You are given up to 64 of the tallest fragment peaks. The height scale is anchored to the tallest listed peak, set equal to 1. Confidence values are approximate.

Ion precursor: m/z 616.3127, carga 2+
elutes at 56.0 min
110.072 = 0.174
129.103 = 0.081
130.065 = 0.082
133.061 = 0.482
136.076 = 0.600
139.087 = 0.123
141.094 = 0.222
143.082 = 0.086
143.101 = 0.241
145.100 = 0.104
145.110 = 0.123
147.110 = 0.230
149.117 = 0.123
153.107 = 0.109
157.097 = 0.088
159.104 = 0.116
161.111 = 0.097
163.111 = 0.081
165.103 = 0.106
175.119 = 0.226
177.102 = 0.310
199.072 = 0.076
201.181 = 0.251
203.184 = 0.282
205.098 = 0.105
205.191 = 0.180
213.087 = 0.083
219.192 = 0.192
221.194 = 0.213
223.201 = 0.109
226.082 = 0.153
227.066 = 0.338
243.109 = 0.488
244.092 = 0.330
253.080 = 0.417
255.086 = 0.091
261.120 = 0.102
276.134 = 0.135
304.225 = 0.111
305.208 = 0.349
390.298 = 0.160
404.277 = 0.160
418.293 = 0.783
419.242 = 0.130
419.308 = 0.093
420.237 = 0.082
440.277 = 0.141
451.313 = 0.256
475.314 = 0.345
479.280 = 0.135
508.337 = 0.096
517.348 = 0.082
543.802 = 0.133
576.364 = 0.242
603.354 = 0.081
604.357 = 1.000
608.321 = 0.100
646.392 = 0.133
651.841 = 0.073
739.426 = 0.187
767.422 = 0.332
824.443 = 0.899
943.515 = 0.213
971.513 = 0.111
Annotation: 133.061 y1, 136.076 Y immonium, 243.109 y2-H2O, 244.092 y2-NH3, 261.120 y2, 390.298 a1, 418.293 b1, 475.314 b2, 576.364 a3, 604.357 b3, 739.426 a4, 767.422 b4, 824.443 b5, 943.515 a6, 971.513 b6
Peptide call: (itraq8)-LGEYGFQN - near certain
Elemental formula: C49[13C]7H82N13[15N]O17
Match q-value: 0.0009
Neutral mass: 1230.611 Da
Specificity: one end was not made by the enzyme

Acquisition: Source organism: Sus scrofa domesticus. Sample conditions: run type: fraction series; strain: Duroc x Landrace x Large White crossbred; material: longissimus dorsi skeletal muscle; multiplexed diets: control (1.31% lysine), lysine deficiency (0.83% lysine), lysine rescue, pooled reference; fraction: 12. Proteins were proteolysed with trypsin. Acquisition details: instrument Orbitrap Fusion, fragmentation HCD.